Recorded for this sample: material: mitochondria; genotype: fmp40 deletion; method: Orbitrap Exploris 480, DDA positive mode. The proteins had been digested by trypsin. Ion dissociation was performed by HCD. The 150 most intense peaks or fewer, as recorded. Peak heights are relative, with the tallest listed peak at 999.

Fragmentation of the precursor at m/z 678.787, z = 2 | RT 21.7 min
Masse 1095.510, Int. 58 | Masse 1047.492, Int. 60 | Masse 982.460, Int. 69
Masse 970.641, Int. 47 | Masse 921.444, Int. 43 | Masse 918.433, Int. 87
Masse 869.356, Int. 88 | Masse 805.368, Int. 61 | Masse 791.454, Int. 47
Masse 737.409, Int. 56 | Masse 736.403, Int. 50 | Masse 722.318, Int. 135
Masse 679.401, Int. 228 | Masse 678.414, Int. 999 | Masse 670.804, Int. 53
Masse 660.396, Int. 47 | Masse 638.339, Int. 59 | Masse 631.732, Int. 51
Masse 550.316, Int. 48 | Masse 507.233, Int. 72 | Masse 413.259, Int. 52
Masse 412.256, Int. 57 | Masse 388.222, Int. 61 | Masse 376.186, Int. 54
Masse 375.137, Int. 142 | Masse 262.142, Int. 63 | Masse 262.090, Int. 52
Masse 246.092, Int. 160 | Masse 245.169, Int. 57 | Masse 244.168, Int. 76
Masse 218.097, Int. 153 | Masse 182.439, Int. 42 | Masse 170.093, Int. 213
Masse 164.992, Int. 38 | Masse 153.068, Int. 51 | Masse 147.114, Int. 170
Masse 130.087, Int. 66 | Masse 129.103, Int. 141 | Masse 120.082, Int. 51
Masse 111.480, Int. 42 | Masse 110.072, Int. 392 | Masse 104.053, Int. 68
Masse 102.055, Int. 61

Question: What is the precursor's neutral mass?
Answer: M = (m/z − 1.00728) × 2 = 1355.559 Da.

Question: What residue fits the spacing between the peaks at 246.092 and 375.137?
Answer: The peaks are 129.045 apart, matching glutamate (E) with residue mass 129.043.

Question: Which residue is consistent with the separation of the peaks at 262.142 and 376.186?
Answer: The spacing of 114.044 matches asparagine (N), whose residue mass is 114.043.

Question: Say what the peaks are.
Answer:
* 102.055 = imm(E)
* 104.053 = imm(M)
* 129.103 = y1-H2O
* 130.087 = y1-NH3
* 147.114 = y1
* 218.097 = a2
* 246.092 = b2
* 262.142 = y2
* 375.137 = b3
* 376.186 = y3
* 722.318 = y6
* 869.356 = y7
* 1047.492 = y9-CH4SO

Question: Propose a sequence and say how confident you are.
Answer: {"NMEIM(ox)NTMNDK": "confident, 99%"}

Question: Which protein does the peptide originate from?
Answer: Small ribosomal subunit protein uS3m (VAR1, P02381), residues 103 to 113.